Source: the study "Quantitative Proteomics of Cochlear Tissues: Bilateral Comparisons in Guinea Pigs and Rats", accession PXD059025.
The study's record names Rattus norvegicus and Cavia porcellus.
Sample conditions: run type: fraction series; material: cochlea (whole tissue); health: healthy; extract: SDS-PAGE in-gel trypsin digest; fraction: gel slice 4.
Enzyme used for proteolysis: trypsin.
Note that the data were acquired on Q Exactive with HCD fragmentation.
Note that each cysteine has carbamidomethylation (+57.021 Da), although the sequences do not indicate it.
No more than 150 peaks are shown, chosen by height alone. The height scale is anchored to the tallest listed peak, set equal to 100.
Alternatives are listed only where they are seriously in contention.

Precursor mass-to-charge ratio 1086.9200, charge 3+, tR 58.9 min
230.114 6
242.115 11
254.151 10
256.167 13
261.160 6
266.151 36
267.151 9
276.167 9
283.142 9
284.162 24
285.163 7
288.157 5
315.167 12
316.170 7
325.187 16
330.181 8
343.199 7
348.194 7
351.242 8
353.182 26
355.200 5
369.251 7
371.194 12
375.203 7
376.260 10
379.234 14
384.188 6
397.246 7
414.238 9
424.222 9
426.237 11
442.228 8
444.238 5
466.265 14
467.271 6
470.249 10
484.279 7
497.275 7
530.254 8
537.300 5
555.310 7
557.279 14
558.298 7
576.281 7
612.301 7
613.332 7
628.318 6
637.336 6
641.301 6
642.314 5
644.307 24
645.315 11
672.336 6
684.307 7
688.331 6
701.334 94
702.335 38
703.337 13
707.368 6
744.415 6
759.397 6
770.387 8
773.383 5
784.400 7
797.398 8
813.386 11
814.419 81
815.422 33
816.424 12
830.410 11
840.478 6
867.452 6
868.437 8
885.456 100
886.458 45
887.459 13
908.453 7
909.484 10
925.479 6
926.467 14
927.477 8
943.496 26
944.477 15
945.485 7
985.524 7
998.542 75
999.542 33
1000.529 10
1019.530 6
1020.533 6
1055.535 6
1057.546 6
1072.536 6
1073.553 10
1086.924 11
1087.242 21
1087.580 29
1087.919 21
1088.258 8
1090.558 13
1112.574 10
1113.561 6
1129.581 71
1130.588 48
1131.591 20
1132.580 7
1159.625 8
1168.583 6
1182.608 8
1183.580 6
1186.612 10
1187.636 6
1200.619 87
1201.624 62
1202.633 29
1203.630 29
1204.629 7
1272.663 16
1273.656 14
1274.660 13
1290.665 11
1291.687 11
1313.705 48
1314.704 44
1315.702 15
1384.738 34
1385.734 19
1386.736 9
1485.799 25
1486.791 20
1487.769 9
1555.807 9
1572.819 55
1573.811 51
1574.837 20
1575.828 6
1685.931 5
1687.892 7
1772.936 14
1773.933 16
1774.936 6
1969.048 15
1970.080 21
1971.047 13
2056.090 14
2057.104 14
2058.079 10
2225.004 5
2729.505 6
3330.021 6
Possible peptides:
1. LAASATNSNIFISPVSISTALAMLALGSSGHTR: 99%
Formula: C141H236N40O46S
Monoisotopic mass: 3257.7078 Da
Mass error: +9.3 ppm
Explained intensity: 74%
Species: Cavia porcellus
Measured neutral mass: 3257.738 Da
Order not fixed by the main ion series: L1-A3, T6-N9, P14-V15, S16-I17, G30-H31, T32-R33
Peaks accounted for:
y2	276.167
y4	470.249
y5	557.279
y6	644.307
y7	701.334
y8	814.419
y9	885.456
y10	998.542
y11	1129.581
y12	1200.619
y13	1313.705
y14	1384.738
y15	1485.799
y16	1572.819
y18	1772.936
y20	1969.048
y21	2056.090
b3	256.167
b4	343.199
b5	414.238
b9	830.410
b10	943.496
b11	1090.558
b13	1290.665
y7-NH3	684.307
y8-NH3	797.398
y9-H2O	867.452
y9-NH3	868.437
y12-H2O	1182.608
y12-NH3	1183.580
b4-H2O	325.187
b6-H2O	497.275
b7-NH3	612.301
b9-NH3	813.386
b10-H2O	925.479
b10-NH3	926.467
b11-H2O	1072.536
b12-NH3	1186.612
b13-H2O	1272.663
b16-H2O	1555.807
int. AAS	230.114
int. IF	261.160
int. SPV-H2O	266.151
int. SPV	284.162
int. SIS	288.157
int. SNI	315.167
int. LAM	316.170
int. FIS-H2O	330.181
int. FIS	348.194
int. SPVS	371.194
int. NIF	375.203
int. ISPV	397.246
int. PVSIS	484.279
int. SPV-H2O M+1	267.151
int. SPV M+1	285.163
y6 M+1	645.315
y7 M+1	702.335
y7 M+2	703.337
y8 M+1	815.422
y8 M+2	816.424
y9 M+1	886.458
y9 M+2	887.459
b10-NH3 M+1	927.477
y10 M+1	999.542
y11 M+1	1130.588
y11 M+2	1131.591
y12 M+1	1201.624
y12 M+2	1202.633
y12 M+3	1203.630
b13-H2O M+1	1273.656
b13-H2O M+2	1274.660
y13 M+1	1314.704
y13 M+2	1315.702
y14 M+1	1385.734
y14 M+2	1386.736
y15 M+1	1486.791
y16 M+1	1573.811
y18 M+1	1773.933
y18 M+2	1774.936
y21 M+1	2057.104